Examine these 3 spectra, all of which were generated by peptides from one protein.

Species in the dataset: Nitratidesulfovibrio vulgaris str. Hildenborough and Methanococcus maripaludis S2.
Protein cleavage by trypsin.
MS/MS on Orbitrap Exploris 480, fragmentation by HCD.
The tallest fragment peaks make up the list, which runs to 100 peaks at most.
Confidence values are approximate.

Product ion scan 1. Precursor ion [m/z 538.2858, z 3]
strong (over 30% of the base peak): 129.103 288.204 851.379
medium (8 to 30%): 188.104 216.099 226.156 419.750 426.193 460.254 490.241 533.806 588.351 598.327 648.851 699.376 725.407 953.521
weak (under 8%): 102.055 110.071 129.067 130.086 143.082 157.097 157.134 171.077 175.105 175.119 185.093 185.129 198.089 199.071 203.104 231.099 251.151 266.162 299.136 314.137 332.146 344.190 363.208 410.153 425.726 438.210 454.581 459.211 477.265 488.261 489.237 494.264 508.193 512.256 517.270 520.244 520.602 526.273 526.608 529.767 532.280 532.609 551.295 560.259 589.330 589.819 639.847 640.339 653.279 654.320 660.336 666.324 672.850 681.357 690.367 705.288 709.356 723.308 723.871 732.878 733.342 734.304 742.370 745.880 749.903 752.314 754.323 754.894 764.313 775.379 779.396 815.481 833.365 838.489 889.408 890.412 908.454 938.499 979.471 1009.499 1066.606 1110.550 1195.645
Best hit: NTTTEIDLHKGDLR
P(correct): 99%
Not ruled out: n/a
What each peak is: 175.12 y1 | 288.20 y2 | 460.25 y4 | 588.35 y5 | 725.41 y6 | 363.21 y6++ | 838.49 y7 | 419.75 y7++ | 953.52 y8 | 477.27 y8++ | 1066.61 y9 | 533.81 y9++ | 1195.65 y10 | 598.33 y10++ | 648.85 y11++ | 699.38 y12++ | 749.90 y13++ | 216.10 b2 | 589.82 y10-NH3++ | 639.85 y11-H2O++ | 640.34 y11-NH3++ | 690.37 y12-H2O++ | 198.09 b2-H2O | 199.07 b2-NH3 | 299.14 b3-H2O | 654.32 b12-H2O++ | 188.10 a2 | 532.28 precursor-H2O+++ | 532.61 precursor-NH3+++ | 314.14 int. TTE-H2O | 332.15 int. TTE | 438.21 int. HKGD | 459.21 int. TEID | 102.06 immonium E | 110.07 immonium H

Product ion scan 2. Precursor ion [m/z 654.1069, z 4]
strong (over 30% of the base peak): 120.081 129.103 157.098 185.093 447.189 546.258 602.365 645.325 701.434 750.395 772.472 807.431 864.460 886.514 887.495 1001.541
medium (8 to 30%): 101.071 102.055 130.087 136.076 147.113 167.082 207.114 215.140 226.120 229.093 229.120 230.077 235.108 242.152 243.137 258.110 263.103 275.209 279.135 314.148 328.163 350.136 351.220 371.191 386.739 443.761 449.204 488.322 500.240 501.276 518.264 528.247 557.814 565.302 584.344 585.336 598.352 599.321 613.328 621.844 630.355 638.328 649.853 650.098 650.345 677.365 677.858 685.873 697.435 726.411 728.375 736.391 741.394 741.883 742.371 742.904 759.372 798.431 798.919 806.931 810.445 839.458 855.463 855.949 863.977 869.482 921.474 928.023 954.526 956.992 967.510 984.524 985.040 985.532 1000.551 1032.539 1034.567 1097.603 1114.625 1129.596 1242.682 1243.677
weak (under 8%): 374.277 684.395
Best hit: PSFDVVNKIELQELDNAVNNVKK
P(correct): 99%
Not ruled out: n/a
What each peak is: 147.11 y1 | 275.21 y2 | 374.28 y3 | 488.32 y4 | 602.37 y5 | 701.43 y6 | 351.22 y6++ | 772.47 y7 | 386.74 y7++ | 886.51 y8 | 443.76 y8++ | 1001.54 y9 | 501.28 y9++ | 1114.63 y10 | 557.81 y10++ | 1243.68 y11 | 742.90 y13++ | 807.43 y14++ | 863.98 y15++ | 928.02 y16++ | 985.04 y17++ | 810.45 y21+++ | 839.46 y22+++ | 185.09 b2 | 447.19 b4 | 546.26 b5 | 645.33 b6 | 759.37 b7 | 1000.55 b9 | 1129.60 b10 | 565.30 b10++ | 1242.68 b11 | 621.84 b11++ | 685.87 b12++ | 750.40 b13++ | 806.93 b14++ | 921.47 b16++ | 956.99 b17++ | 129.10 y1-H2O | 130.09 y1-NH3 | 585.34 y5-NH3 | 869.48 y8-NH3 | 984.52 y9-NH3 | 1097.60 y10-NH3 | 677.86 y12-NH3++ | 798.92 y14-NH3++ | 855.46 y15-NH3++ | 167.08 b2-H2O | 314.15 b3-H2O | 528.25 b5-H2O | 613.33 b11-NH3++ | 677.37 b12-NH3++ | 741.39 b13-H2O++ | 741.88 b13-NH3++ | 798.43 b14-NH3++ | 157.10 a2 | 518.26 a5 | 649.85 precursor-NH3++++ | 207.11 int. SF-CO | 215.14 int. IE-CO | 229.09 int. NN | 229.12 int. LD | 230.08 int. DN | 235.11 int. SF | 242.15 int. LQ | 243.14 int. IE | 258.11 int. QE | 263.10 int. FD | 328.16 int. VNN | 350.14 int. SFD | 449.20 int. SFDV | 500.24 int. ELQE | 101.07 immonium Q | 102.06 immonium E | 120.08 immonium F | 650.10 precursor-NH3++++ iso1 | 650.35 precursor-NH3++++ iso2 | 985.53 y9-NH3 iso1

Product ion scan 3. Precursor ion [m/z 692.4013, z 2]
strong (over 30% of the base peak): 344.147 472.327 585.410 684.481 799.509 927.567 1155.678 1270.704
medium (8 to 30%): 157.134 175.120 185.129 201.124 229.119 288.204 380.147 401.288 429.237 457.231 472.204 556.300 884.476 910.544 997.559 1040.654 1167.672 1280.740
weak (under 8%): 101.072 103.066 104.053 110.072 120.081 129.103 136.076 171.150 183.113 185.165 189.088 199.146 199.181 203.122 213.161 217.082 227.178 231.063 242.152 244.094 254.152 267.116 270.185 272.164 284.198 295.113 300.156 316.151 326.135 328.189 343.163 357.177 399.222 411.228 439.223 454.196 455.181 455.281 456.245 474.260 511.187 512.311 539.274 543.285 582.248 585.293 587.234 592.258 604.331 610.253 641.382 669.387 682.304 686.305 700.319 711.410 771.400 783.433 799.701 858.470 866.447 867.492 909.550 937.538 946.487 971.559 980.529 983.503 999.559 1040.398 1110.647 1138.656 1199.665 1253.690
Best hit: IDDLQDVIALLR
P(correct): 99%
Not ruled out: n/a
What each peak is: 175.12 y1 | 288.20 y2 | 401.29 y3 | 472.33 y4 | 585.41 y5 | 684.48 y6 | 799.51 y7 | 927.57 y8 | 1040.65 y9 | 1155.68 y10 | 1270.70 y11 | 229.12 b2 | 344.15 b3 | 457.23 b4 | 585.29 b5 | 700.32 b6 | 983.50 b9 | 909.55 y8-H2O | 910.54 y8-NH3 | 455.28 y8-H2O++ | 512.31 y9-NH3++ | 1138.66 y10-NH3 | 1253.69 y11-NH3 | 326.14 b3-H2O | 439.22 b4-H2O | 682.30 b6-H2O | 201.12 a2 | 316.15 a3 | 429.24 a4 | 185.17 int. VI-CO | 199.18 int. LL-CO | 213.16 int. VI | 227.18 int. LL | 231.06 int. DD | 242.15 int. LQ | 244.09 int. QD | 284.20 int. VIA | 328.19 int. DVI | 343.16 int. QDV | 357.18 int. DLQ | 399.22 int. DVIA | 456.25 int. LQDV | 472.20 int. DDLQ | 101.07 immonium Q
Likely co-fragmented peptide: ALSEYMVLGIITNIPFHR (3+), giving 185.13 b2 | 272.16 b3 | 556.30 y4 | 669.39 y5 | 783.43 y6 | 884.48 y7 | 997.56 y8 | 1110.65 y9 | 1167.67 y10

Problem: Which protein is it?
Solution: Nucleotide-binding protein DVU_1981 (DVU_1981, Q72AL1, Nitratidesulfovibrio vulgaris).

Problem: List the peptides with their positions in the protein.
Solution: PSFDVVNKIELQELDNAVNNVKK (2-24), NTTTEIDLHKGDLR (34-47), IDDLQDVIALLR (137-148).

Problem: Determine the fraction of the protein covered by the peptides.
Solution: Residues covered: 49; residues in the protein: 163; coverage: 30%.